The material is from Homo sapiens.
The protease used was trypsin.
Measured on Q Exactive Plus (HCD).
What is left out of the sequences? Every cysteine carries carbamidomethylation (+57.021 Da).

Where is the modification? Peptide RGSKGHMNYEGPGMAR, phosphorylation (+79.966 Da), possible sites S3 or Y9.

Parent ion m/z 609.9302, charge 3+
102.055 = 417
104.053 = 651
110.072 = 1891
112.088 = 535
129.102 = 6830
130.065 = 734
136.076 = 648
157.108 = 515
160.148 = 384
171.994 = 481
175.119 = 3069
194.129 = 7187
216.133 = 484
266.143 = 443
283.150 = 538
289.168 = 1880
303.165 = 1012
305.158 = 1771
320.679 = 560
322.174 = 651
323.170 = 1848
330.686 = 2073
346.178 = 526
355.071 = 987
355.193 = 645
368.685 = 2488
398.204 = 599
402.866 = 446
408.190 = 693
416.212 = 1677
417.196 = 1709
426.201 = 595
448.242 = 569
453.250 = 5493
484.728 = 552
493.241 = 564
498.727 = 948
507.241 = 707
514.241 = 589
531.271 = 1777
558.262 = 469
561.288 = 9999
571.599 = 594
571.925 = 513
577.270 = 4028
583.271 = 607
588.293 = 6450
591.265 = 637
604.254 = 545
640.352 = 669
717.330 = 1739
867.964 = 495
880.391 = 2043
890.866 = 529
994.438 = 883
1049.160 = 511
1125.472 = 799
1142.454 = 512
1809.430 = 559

The residue carrying it is S3: RGS(ph)KGHMNYEGPGMAR. Ion evidence (y8 at 880.391, y9 at 994.438 and y10 at 1125.472) fits S3, not Y9.

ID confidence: 99%
Marked peaks: 102.055 [Imm-E], 104.053 [Imm-M], 110.072 [Imm-H], 112.088 [Imm-R-17], 136.076 [Imm-Y], 157.108 [y1-18], 175.119 [y1], 266.143 [y5^2], 283.150 [b3-98], 303.165 [b6-98^2], 368.685 [b7-98^2], 417.196 [y4-17], 507.241 [b9-98^2], 514.241 [y5-17], 531.271 [y5], 577.270 [parent-98^3], 588.293 [y6], 604.254 [parent-17^3], 717.330 [y7], 880.391 [y8], 994.438 [y9], 1125.472 [y10]